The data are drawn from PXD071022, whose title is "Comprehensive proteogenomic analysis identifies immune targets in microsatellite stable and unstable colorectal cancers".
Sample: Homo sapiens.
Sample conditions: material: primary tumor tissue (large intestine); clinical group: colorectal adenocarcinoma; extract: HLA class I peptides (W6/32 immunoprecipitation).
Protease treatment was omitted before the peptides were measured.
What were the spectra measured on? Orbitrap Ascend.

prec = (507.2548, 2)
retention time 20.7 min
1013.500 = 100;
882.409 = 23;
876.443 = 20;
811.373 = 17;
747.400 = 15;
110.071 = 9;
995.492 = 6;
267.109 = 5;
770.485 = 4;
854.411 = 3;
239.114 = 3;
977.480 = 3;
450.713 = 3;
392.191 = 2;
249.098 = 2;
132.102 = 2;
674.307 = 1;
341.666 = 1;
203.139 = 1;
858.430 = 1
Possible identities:
#1 HESRATEAL (confidence 99%)
PTMs: none | Elemental formula: C41H68N14O16 | Monoisotopic mass: 1012.4938 Da | Error: +1.3 ppm | Matched intensity: 91% | Backbone bonds with an ion: 5 of 8 | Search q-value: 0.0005 | Protein match: U3 small nucleolar RNA-associated protein 4 homolog (UTP4, Q969X6) | Residues: 58-66 | Protein's organism: Homo sapiens | Neutral mass: 1012.495 Da | Stretches of unproven order: S3-T6
Identified fragments:
| m/z | ion |
|---|---|
| 132.102 | y1 |
| 203.139 | y2 |
| 747.400 | y7 |
| 876.443 | y8 |
| 267.109 | b2 |
| 341.666 | b6 2+ |
| 811.373 | b7 |
| 882.409 | b8 |
| 858.430 | y8-H2O |
| 249.098 | b2-H2O |
| 239.114 | a2 |
| 854.411 | a8 |
| 1013.500 | prec |
| 110.071 | imm(H) |